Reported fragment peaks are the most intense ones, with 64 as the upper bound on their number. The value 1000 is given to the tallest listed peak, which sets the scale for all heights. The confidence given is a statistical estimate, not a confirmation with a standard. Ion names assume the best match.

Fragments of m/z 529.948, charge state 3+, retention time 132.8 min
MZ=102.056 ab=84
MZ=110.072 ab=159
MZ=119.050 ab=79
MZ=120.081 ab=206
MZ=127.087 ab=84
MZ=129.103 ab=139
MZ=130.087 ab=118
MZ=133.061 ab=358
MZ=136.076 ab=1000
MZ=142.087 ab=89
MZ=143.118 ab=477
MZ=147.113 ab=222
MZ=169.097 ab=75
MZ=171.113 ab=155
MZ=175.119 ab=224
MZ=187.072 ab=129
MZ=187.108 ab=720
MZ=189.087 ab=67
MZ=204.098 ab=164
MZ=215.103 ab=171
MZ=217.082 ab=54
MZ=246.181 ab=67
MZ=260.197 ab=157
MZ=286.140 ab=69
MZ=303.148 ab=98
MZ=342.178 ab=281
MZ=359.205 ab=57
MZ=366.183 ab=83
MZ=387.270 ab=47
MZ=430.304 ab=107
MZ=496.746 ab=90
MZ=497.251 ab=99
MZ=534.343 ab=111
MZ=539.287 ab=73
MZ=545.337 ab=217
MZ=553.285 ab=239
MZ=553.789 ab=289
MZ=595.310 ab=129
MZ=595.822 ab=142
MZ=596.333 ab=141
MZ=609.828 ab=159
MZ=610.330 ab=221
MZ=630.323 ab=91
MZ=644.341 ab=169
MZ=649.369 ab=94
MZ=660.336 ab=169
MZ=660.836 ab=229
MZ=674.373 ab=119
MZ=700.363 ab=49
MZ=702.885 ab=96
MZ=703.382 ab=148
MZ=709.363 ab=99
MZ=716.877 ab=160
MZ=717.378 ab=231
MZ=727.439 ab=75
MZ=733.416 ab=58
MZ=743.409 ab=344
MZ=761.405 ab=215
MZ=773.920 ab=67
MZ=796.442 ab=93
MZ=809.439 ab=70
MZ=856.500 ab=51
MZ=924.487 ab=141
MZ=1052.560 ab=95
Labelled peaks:
175.12	y1 +R
387.27	y3 +IV
534.34	y4 +F
649.37	y5 +D
796.44	y6 +F
924.49	y7 +Q
1052.56	y8 +Q
595.31	y9 2+ +H
709.36	y11 2+ +LD
171.11	b2 +AV
700.36	y11-H2O 2+
143.12	a2
110.07	immonium H
120.08	immonium F
Likeliest peptide: AVLDHQQFDFIVR
Reliability: confident
Mods: none; Calculated monoisotopic mass: 1586.8205 Da; Cleavages seen: 9 of 12; Protein match: SET binding factor 1 (SBF1, A0A1D5PEM8); Protein positions: 604-616; Order not shown by the fragments: A1-V2, L3-D4, I11-V12

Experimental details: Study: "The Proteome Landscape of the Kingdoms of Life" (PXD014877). Experimental condition: organism: Gallus gallus; fraction: high-pH fraction 7. Cleavage enzyme: trypsin. Acquisition: HCD on Q Exactive.